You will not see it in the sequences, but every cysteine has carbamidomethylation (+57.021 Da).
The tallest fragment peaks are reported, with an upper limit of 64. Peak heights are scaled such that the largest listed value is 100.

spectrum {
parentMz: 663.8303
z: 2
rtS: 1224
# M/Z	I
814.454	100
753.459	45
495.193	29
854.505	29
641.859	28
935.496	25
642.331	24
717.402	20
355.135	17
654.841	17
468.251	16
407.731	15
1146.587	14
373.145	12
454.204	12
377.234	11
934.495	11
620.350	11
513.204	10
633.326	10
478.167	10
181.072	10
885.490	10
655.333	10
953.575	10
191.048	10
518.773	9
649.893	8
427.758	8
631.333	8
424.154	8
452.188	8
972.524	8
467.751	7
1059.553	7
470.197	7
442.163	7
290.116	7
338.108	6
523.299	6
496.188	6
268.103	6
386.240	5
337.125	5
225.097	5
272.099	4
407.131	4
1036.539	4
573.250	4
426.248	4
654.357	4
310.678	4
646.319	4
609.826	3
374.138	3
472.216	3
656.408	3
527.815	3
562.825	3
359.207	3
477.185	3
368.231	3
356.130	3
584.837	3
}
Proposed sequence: [Carbamyl]-HSSSAPPPPPPGR
Posterior probability: 99%
Could also be: none
Molecular formula: C57H87N19O18
Monoisotopic mass: 1325.6476 Da
Matched intensity: 41%
Bond coverage: 9 of 12
Organism: Homo sapiens
Measured neutral mass: 1325.646 Da
Explained peaks: {"b1": 181.072, "b2": 268.103, "y6²⁺": 310.678, "b3-H2O": 337.125, "b3": 355.135, "y7²⁺": 359.207, "y8²⁺": 407.731, "b4-H2O": 424.154, "y4": 426.248, "b4": 442.163, "b5-H2O": 495.193, "b5": 513.204, "y5": 523.299, "y6": 620.350, "y7": 717.402, "y8": 814.454, "y9": 885.490, "y10": 972.524, "y11": 1059.553, "y12": 1146.587}

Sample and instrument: Sample species: Homo sapiens. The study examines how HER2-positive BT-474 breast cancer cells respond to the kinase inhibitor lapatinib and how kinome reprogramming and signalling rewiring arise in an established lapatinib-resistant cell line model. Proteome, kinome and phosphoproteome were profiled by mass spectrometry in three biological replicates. Conditions of this sample: strain: BT-474; material: cultured breast cancer cells; extract: full proteome, hydrophilic strong anion exchange fractionation; fraction: 1. The sample was digested using trypsin. Method used for fragmentation: HCD.